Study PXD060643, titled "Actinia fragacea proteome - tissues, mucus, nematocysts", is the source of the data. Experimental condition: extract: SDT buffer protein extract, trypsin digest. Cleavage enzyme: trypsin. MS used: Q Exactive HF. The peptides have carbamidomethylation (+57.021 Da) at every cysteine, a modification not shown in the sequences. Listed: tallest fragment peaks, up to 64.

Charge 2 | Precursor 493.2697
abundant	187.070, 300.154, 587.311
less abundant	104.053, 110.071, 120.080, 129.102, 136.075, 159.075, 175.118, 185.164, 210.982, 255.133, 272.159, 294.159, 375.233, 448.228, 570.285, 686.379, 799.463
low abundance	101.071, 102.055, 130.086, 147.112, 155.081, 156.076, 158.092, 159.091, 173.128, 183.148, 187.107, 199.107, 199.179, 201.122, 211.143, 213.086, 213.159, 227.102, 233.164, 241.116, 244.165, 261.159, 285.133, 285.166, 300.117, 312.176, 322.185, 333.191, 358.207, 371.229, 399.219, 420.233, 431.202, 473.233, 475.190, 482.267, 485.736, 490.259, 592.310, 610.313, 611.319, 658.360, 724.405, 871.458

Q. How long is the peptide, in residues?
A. Number of residues: 9.

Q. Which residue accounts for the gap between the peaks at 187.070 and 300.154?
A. A residue mass of 113.084, that of leucine or isoleucine (L/I), matches the observed gap of 113.084.

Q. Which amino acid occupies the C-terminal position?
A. It is arginine (R).

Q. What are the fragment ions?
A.
| m/z | ion |
|---|---|
| 175.118 | y1 +R |
| 375.233 | y3 +SL |
| 490.259 | y4 +D |
| 587.311 | y5 +P |
| 294.159 | y5++ |
| 686.379 | y6 +V |
| 799.463 | y7 +L |
| 187.070 | b2 +DA |
| 300.154 | b3 +L |
| 399.219 | b4 +V |
| 158.092 | y1-NH3 |
| 358.207 | y3-NH3 |
| 473.233 | y4-NH3 |
| 570.285 | y5-NH3 |
| 159.075 | a2 |
| 272.159 | a3 |
| 371.229 | a4 |
| 173.128 | int. SL-CO |
| 185.164 | int. LV-CO |
| 201.122 | int. SL |
| 213.086 | int. PD |
| 213.159 | int. LV |
| 300.117 | int. PDS |

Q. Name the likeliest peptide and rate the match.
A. DALVPDSLR [99%]

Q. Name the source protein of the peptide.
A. ZP domain-containing protein-like (LOC116301743, A0A6P8IJU4, Actinia tenebrosa), residues 395 to 403.

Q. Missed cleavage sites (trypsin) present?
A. No missed cleavages.